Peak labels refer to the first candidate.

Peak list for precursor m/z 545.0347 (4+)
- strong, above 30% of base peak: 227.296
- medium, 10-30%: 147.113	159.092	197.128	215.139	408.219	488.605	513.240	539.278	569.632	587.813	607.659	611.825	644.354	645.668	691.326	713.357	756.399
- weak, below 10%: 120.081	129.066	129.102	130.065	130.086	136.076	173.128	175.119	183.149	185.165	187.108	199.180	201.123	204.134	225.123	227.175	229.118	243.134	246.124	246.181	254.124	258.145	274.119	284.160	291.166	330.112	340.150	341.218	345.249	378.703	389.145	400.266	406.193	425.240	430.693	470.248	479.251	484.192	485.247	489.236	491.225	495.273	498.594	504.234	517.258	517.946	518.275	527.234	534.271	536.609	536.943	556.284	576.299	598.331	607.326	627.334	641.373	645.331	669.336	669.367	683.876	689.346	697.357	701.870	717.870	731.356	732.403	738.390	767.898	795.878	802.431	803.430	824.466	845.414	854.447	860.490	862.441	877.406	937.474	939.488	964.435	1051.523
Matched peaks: 129.102 y1-H2O, 130.086 y1-NH3, 147.113 y1, 173.128 y3²⁺, 215.139 a2, 225.123 b2-H2O, 243.134 b2, 246.181 y2, 340.150 b3-H2O, 345.249 y3, 408.219 y10³⁺, 470.248 y8²⁺, 485.247 internal VNRD, 498.594 y12³⁺, 536.609 y13³⁺, 536.943 y13³⁺ isotope, 569.632 y14³⁺, 607.326 y15³⁺, 611.825 y10²⁺, 645.668 y16³⁺, 669.336 y11²⁺, 689.346 y6, 738.390 y12-H2O²⁺, 802.431 y7, 937.474 b8-H2O, 939.488 y8
Assignment: EIDLVNRDPK(cm)HLNDDVVK 75% / something else 25%
Observed mass: 2176.110 Da

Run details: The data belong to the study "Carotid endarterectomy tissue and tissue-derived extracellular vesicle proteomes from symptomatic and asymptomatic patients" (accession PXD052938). The sample comes from Homo sapiens. Digestion: trypsin. Run on Orbitrap Exploris 480, fragmented with HCD.